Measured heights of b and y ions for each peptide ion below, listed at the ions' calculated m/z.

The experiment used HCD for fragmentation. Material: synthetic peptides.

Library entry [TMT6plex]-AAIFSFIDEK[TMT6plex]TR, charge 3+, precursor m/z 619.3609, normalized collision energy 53
• 175.1190:32 = y(1)
• 276.1666:7 = y(2)
• 301.2073:60 = b(1)
• 317.2159:3 = y(3)²⁺
• 372.2444:100 = b(2)
• 381.7372:5 = y(4)²⁺
• 485.3285:48 = b(3)
• 632.3969:15 = b(4)
• 633.4245:6 = y(3)
• 719.4290:8 = b(5)
• 762.4671:5 = y(4)
• 877.4941:2 = y(5)
• 990.5781:1 = y(6)

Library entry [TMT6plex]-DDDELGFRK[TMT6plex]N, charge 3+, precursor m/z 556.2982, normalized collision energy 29
• 133.0608:4 = y(1)
• 323.7135:1 = y(3)²⁺
• 345.1971:12 = b(1)
• 397.2477:2 = y(4)²⁺
• 425.7585:5 = y(5)²⁺
• 460.2241:18 = b(2)
• 482.3005:100 = y(6)²⁺
• 490.3187:15 = y(2)
• 546.8218:70 = y(7)²⁺
• 575.2510:45 = b(3)
• 589.2880:6 = b(8)²⁺
• 604.3353:20 = y(8)²⁺
• 661.8488:8 = y(9)²⁺
• 704.2936:30 = b(4)
• 817.3777:4 = b(5)
• 874.3992:5 = b(6)

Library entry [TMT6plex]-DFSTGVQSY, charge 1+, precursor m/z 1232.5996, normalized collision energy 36
• 182.0812:3 = y(1)
• 345.1971:78 = b(1)
• 492.2656:40 = b(2)
• 579.2976:45 = b(3)
• 680.3453:36 = b(4)
• 737.3668:100 = b(5)
• 836.4351:27 = b(6)
• 964.4937:15 = b(7)
• 1051.5258:2 = b(8)

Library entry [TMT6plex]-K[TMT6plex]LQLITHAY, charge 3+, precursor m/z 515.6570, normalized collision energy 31
• 182.0812:7 = y(1)
• 253.1183:9 = y(2)
• 390.1772:3 = y(3)
• 414.7890:7 = b(3)²⁺
• 471.3311:15 = b(4)²⁺
• 491.2249:1 = y(4)
• 527.8730:29 = b(5)²⁺
• 578.3969:100 = b(6)²⁺
• 646.9264:12 = b(7)²⁺
• 682.4449:1 = b(8)²⁺
• 941.6548:1 = b(4)
• 1054.7389:1 = b(5)
• 1155.7865:4 = b(6)

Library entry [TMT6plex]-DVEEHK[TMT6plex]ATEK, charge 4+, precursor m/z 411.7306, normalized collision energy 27
• 147.1128:29 = y(1)
• 314.8572:47 = y(6)³⁺
• 345.1971:47 = b(1)
• 357.8714:41 = y(7)³⁺
• 377.2031:24 = y(3)
• 399.5607:47 = b(6)³⁺
• 403.2527:41 = y(5)²⁺
• 420.2085:47 = b(5)²⁺
• 423.2397:41 = b(7)³⁺
• 433.9084:24 = y(9)³⁺
• 444.2656:59 = b(2)
• 448.2402:35 = y(4)
• 456.9223:41 = b(8)³⁺
• 471.7821:53 = y(6)²⁺
• 499.9365:59 = b(9)³⁺
• 536.3034:29 = y(7)²⁺
• 573.3082:100 = b(3)
• 702.3508:35 = b(4)

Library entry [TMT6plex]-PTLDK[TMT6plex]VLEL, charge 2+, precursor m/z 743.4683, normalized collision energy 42
• 132.1019:1 = y(1)
• 428.2707:39 = b(2)
• 473.2970:6 = y(4)
• 507.3234:44 = b(5)²⁺
• 541.3547:20 = b(3)
• 556.8576:36 = b(6)²⁺
• 613.3997:25 = b(7)²⁺
• 656.3817:100 = b(4)
• 677.9210:20 = b(8)²⁺
• 830.5549:34 = y(5)
• 945.5818:10 = y(6)
• 1058.6659:5 = y(7)
• 1159.7135:4 = y(8)

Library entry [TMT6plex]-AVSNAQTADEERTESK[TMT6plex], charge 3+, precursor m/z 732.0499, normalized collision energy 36
• 301.2073:37 = b(1)
• 376.2757:16 = y(1)
• 400.2757:29 = b(2)
• 425.2532:29 = y(5)²⁺
• 463.3078:34 = y(2)
• 487.3078:10 = b(3)
• 489.7745:56 = y(6)²⁺
• 554.2958:100 = y(7)²⁺
• 592.3503:15 = y(3)
• 601.3507:19 = b(4)
• 611.8093:7 = y(8)²⁺
• 647.3278:4 = y(9)²⁺
• 672.3878:24 = b(5)
• 693.3980:31 = y(4)
• 697.8517:7 = y(10)²⁺
• 751.3759:16 = b(12)²⁺
• 761.8810:5 = y(11)²⁺
• 797.3995:10 = y(12)²⁺
• 800.4464:20 = b(6)
• 854.4210:9 = y(13)²⁺
• 866.4210:13 = b(14)²⁺
• 897.9370:48 = y(14)²⁺
• 901.4941:9 = b(7)
• 947.4712:38 = y(15)²⁺
• 972.5312:9 = b(8)
• 1087.5581:47 = b(9)
• 1107.5844:7 = y(7)
• 1216.6007:13 = b(10)
• 1345.6433:9 = b(11)

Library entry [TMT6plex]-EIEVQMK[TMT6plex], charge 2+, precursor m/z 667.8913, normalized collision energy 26
• 359.2128:100 = b(1)
• 376.2757:61 = y(1)
• 472.2969:55 = b(2)
• 507.3162:53 = y(2)
• 601.3395:95 = b(3)
• 635.3748:72 = y(3)
• 700.4079:63 = b(4)
• 734.4432:71 = y(4)
• 828.4664:64 = b(5)
• 863.4858:73 = y(5)
• 959.5070:30 = b(6)
• 976.5699:74 = y(6)

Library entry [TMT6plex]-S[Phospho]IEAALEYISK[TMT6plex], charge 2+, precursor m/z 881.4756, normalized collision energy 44
• 376.2757:71 = y(1)
• 397.1686:27 = b(1)
• 463.3078:100 = y(2)
• 491.2946:9 = y(6)²⁺
• 576.3918:38 = y(3)
• 639.2952:15 = b(3)
• 683.3950:52 = y(10)²⁺
• 710.3323:15 = b(4)
• 739.4551:37 = y(4)
• 781.3694:18 = b(5)
• 868.4977:24 = y(5)
• 981.5818:13 = y(6)
• 1052.6189:9 = y(7)